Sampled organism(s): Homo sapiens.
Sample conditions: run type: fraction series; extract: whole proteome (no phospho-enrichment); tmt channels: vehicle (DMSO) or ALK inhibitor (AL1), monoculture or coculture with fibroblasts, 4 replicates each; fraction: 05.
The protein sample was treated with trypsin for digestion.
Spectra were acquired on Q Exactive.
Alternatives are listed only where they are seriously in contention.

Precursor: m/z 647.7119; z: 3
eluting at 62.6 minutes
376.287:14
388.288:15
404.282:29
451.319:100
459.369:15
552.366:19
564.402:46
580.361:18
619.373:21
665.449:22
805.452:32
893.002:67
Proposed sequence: (+304.21)-VSQWWERLTK(+304.21)
Assignment confidence: 0.99
Intensity explained: 59%
Backbone bonds with an ion: 6 of 9
From protein: Very-long-chain (3R)-3-hydroxyacyl-CoA dehydratase 3 (HACD3, Q9P035)
Protein positions: 86-95
Protein's organism: Homo sapiens
Measured neutral mass: 1940.114 Da
Fragment assignments:
y1 451.319
y2 552.366
y3 665.449
b1 404.282
b3 619.373
b4 805.452
a1 376.287